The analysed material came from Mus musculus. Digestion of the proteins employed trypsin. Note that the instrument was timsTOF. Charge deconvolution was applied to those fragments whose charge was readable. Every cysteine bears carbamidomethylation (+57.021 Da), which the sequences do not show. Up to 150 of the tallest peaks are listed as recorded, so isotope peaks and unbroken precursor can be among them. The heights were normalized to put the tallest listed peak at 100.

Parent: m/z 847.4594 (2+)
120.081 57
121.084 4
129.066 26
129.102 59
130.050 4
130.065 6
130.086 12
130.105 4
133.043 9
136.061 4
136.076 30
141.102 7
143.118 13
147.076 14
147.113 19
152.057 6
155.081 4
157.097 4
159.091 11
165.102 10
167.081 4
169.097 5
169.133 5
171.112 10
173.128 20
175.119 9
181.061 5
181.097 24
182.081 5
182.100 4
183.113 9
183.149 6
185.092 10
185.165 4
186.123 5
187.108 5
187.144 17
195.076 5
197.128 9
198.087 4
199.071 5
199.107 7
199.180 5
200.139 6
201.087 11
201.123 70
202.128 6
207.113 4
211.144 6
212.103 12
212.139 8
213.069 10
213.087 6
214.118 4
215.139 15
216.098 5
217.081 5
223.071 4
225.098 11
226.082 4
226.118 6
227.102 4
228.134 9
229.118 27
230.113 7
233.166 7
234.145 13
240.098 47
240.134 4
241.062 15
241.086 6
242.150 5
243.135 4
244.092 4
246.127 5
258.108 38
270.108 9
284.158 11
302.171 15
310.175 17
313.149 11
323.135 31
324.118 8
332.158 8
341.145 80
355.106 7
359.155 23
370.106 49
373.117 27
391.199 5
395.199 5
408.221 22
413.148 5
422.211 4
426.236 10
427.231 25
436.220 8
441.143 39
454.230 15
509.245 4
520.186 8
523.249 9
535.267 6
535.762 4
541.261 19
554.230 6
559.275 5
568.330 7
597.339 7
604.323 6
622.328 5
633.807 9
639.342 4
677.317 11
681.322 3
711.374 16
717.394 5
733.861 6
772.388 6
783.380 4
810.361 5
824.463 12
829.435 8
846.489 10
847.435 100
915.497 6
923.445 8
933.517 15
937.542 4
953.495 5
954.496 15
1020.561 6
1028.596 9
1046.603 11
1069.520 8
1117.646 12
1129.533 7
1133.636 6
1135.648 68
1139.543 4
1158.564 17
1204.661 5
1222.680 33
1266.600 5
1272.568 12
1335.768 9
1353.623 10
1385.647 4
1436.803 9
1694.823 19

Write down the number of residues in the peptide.
Number of residues: 16.

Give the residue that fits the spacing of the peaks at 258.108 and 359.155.
Subtraction gives 101.047, which matches the residue mass of threonine (T) (101.048).

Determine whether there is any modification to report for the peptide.
No.

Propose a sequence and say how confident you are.
EQTLSPTIINGLHSIA
How sure: confident, 99%

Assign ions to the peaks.
y4 = 427.231; y6 = 597.339; y7 = 711.374; y8 = 824.463; y9 = 937.542; y11 = 1135.648; y11²⁺ = 568.330; y12 = 1222.680; y13 = 1335.768; y14 = 1436.803; b2 = 258.108; b3 = 359.155; b5 = 559.275; y11-H2O = 1117.646; y12-H2O = 1204.661; b2-H2O = 240.098; b2-NH3 = 241.086; b3-H2O = 341.145; b4-H2O = 454.230; b5-H2O = 541.261; a2 = 230.113; int(TLS) = 302.171

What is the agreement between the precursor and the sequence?
The m/z should be 847.4596 in theory, so the error is -0.2 ppm.